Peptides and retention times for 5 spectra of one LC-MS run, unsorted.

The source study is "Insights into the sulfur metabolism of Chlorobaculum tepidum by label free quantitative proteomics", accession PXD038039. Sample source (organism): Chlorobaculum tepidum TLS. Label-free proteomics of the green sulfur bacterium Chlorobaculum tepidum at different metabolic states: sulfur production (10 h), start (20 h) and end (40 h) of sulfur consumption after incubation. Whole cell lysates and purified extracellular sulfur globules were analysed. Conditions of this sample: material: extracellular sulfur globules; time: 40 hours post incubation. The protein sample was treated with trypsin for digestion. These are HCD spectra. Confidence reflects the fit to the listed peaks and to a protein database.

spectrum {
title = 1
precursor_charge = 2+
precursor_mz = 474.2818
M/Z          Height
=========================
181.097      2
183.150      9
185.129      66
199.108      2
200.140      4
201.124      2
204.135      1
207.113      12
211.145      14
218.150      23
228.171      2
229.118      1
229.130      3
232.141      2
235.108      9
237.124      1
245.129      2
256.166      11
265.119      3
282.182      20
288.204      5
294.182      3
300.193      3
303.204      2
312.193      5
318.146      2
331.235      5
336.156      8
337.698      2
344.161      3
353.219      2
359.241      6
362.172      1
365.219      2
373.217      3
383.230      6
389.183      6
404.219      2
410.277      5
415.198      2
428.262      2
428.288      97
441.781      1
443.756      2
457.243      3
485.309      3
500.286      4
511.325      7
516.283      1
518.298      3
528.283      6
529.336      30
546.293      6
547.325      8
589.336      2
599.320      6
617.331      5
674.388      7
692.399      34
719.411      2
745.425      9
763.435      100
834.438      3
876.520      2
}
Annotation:
218.150  y2+
331.235  y3+
428.288  y4+
529.336  y5+
692.399  y6+
763.435  y7+
876.520  y8+
185.129  b2+
256.166  b3+
617.331  b6+
200.140  y2-H2O+
201.124  y2-NH3+
410.277  y4-H2O+
511.325  y5-H2O+
674.388  y6-H2O+
337.698  y6-H2O++
745.425  y7-H2O+
373.217  y7-H2O++
599.320  b6-H2O+
228.171  a3+
589.336  a6+
181.097  internal TP-H2O
183.150  internal PL-CO
199.108  internal TP
207.113  internal AY-CO
211.145  internal PL
235.108  internal AY
237.124  internal YT-CO
265.119  internal YT
282.182  internal PLA
294.182  internal TPL-H2O
312.193  internal TPL
318.146  internal AYT-H2O
336.156  internal AYT
344.161  internal YTP-H2O
362.172  internal YTP
383.230  internal TPLA
Leading candidate: ALAYTPLAK [confident]
Retention time: 34.9 min

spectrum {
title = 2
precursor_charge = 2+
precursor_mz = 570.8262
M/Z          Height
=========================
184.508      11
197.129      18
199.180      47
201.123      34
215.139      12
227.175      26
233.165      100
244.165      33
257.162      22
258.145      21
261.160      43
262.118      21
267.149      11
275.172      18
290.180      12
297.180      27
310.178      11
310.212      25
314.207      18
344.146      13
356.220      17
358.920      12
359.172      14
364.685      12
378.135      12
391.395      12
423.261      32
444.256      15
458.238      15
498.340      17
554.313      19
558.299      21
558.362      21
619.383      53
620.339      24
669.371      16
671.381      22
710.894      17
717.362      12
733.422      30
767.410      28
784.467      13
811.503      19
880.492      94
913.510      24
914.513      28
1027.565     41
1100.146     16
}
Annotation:
310.178  y2+
423.261  y3+
619.383  y5+
733.422  y6+
880.492  y7+
1027.565  y8+
261.160  b2+
233.165  a2+
310.212  internal PVL
359.172  internal FNP
458.238  internal FNPV
Leading candidate: IFFNPVLYK [confident]
Retention time: 45.9 min

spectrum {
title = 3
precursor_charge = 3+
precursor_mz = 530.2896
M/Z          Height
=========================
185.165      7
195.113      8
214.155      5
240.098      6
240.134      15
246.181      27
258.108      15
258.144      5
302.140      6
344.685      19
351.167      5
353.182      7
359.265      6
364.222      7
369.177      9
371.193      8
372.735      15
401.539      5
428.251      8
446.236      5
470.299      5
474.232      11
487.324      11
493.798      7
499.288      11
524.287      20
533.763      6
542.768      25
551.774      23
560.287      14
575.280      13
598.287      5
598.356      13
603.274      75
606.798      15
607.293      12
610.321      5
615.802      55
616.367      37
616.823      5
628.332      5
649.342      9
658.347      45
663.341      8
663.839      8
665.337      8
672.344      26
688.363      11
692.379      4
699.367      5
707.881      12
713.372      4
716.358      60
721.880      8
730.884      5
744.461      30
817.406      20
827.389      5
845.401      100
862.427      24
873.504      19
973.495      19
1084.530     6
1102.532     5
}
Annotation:
246.181  y2+
359.265  y3+
487.324  y4+
616.367  y5+
744.461  y6+
372.735  y6++
873.504  y7+
493.798  y8++
474.232  b4+
603.274  b5+
302.140  b5++
716.358  b6+
845.401  b7+
973.495  b8+
1102.532  b9+
551.774  b9++
615.802  b10++
672.344  b11++
721.880  b12++
470.299  y4-NH3+
598.356  y5-H2O+
364.222  y6-NH3++
428.251  y7-H2O++
692.379  y11-NH3++
827.389  b7-H2O+
1084.530  b9-H2O+
542.768  b9-H2O++
606.798  b10-H2O++
607.293  b10-NH3++
663.341  b11-H2O++
713.372  b12-NH3++
446.236  a4+
575.280  a5+
688.363  a6+
817.406  a7+
524.287  prec-H2O+++
240.098  internal EQ-H2O
240.134  internal EK-H2O
258.108  internal EQ
258.144  internal EK
353.182  internal EQI-H2O
371.193  internal EQI
499.288  internal KEQI
663.839  b11-H2O++ 13C
Leading candidate: STREELEKEQIVK [confident]
Retention time: 29.2 min

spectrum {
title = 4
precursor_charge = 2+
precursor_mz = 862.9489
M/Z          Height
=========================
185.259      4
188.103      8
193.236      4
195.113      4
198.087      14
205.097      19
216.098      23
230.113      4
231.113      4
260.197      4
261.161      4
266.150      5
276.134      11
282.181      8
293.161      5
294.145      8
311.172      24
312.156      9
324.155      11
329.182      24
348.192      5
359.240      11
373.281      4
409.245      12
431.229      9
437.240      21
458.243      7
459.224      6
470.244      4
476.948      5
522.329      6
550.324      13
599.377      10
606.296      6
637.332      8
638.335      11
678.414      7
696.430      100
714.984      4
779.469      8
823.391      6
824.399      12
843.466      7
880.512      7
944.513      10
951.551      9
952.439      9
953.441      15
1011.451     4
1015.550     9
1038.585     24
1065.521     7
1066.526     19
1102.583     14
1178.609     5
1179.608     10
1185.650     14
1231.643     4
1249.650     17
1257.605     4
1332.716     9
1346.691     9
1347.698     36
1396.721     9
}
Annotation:
260.197  y2+
373.281  y3+
599.377  y5+
696.430  y6+
843.466  y7+
944.513  y8+
1015.550  y9+
1102.583  y10+
1249.650  y11+
1396.721  y12+
216.098  b2+
329.182  b3+
678.414  y6-H2O+
779.469  y7-CH4SO+
880.512  y8-CH4SO+
951.551  y9-CH4SO+
1038.585  y10-CH4SO+
1185.650  y11-CH4SO+
1231.643  y11-H2O+
1332.716  y12-CH4SO+
198.087  b2-H2O+
311.172  b3-H2O+
312.156  b3-NH3+
458.243  b4-H2O+
459.224  b4-NH3+
606.296  b5-NH3+
188.103  a2+
195.113  internal PP
261.161  internal LF
324.155  internal PPE
348.192  internal SLF
437.240  internal PPEI
550.324  internal PPEII
Leading candidate: QSLFFSATM[+15.9949]PPEIIK [confident]
Retention time: 46.7 min

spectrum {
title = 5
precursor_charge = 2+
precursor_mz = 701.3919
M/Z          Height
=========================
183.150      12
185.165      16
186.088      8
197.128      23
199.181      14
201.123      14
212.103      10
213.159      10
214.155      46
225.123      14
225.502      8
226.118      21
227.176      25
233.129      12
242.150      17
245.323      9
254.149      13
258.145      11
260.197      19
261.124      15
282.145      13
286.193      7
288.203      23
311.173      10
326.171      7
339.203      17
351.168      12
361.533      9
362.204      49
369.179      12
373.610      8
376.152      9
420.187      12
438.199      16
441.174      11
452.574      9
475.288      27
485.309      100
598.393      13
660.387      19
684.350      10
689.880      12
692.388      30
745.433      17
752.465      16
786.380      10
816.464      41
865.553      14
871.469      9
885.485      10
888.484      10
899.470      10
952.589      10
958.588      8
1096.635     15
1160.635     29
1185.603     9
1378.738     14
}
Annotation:
260.197  y2+
485.309  y4+
598.393  y5+
745.433  y6+
816.464  y7+
1160.635  y11+
242.150  b2+
752.465  y7-CH4SO+
865.553  y8-CH4SO+
952.589  y9-CH4SO+
1096.635  y11-CH4SO+
225.123  b2-NH3+
282.145  b3-NH3+
369.179  b4-NH3+
786.380  b8-H2O+
899.470  b9-H2O+
214.155  a2+
692.388  prec-H2O++
258.145  internal LGS
339.203  internal IPQ
Leading candidate: QLGSSLAM[+15.9949]IPQLK [confident]
Retention time: 41.8 min